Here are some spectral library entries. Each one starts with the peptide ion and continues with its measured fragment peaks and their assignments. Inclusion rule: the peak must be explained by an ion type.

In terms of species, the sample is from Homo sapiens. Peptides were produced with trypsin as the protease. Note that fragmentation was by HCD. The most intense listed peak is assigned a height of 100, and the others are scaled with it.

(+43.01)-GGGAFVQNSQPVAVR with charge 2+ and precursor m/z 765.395
120.081	6	imm. F
158.056	5	b2
175.119	21	y1
215.077	45	b3
228.134	5	VQ internal
243.109	4	QN internal
258.120	3	a4
274.187	13	y2
286.115	100	b4
345.225	21	y3
370.209	29	y7-17^2+
375.202	4	FVQ internal
405.189	6	a5
433.183	52	b5
489.246	4	FVQN internal
532.252	15	b6
541.346	51	y5
669.405	7	y6
756.437	17	y7
870.479	28	y8
981.512	10	y9-17
998.538	53	y9
1080.586	3	y10-17
1097.607	27	y10
1244.675	11	y11
ID confidence: confident

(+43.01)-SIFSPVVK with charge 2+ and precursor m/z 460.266
103.051	6	a1
120.081	54	imm. F
129.102	27	y1-18
131.045	8	b1
147.113	11	y1
226.119	37	b2-18
244.129	12	b2
246.181	12	y2
256.165	5	y5-18^2+
296.197	6	PVV internal
332.161	12	FSP internal
348.191	23	IFS internal
442.303	26	y4
529.335	40	y5
658.393	6	y6-18
676.403	100	y6
789.486	10	y7
ID confidence: confident